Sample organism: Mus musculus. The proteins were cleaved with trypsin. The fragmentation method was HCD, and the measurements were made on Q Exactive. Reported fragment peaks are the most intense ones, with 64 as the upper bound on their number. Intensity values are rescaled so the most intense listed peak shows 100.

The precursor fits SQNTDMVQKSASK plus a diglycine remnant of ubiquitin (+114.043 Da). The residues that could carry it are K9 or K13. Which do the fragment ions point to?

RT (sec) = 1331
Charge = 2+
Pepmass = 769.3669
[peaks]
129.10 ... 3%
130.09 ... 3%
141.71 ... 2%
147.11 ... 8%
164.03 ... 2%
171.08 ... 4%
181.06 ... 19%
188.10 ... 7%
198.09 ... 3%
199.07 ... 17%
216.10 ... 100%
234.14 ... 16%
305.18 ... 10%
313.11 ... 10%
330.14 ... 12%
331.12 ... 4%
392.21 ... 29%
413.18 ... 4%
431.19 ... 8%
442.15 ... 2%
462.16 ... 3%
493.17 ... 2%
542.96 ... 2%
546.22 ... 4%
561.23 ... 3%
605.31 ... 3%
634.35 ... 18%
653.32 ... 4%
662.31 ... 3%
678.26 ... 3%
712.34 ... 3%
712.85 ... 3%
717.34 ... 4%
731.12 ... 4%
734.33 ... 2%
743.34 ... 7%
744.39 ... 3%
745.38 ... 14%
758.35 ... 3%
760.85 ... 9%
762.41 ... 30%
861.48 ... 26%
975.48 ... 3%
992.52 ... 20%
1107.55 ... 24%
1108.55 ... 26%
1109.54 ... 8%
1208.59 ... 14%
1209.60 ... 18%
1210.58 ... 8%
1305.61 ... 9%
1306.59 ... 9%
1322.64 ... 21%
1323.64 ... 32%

The ion evidence from y2 at 234.14, y3 at 305.18 and y4 at 392.21 matches a modified K9 and not a modification on K13. The site is K9: SQNTDMVQK[GG]SASK.

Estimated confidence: 99%
Identified fragments:
b2 216.10
y11 M+1 1323.64
y6 762.41
y4 392.21
y7 861.48
y9 M+1 1108.55
y9 1107.55
y11 1322.64
y8 992.52
y5 634.35
b2-17 199.07
y2 234.14
y6-17 745.38
y10 1208.59
b3 330.14
y3 305.18
b3-17 313.11
y11-17 1305.61
precursor-17^2+ 760.85
y1 147.11
b4 431.19
a2 188.10
internal NTD 331.12
b5 546.22
b4-18 413.18
y12-17^2+ 717.34
y6-18 744.39
y1-18 129.10
b2-18 198.09
y1-17 130.09
internal NTDM 462.16
y8-17 975.48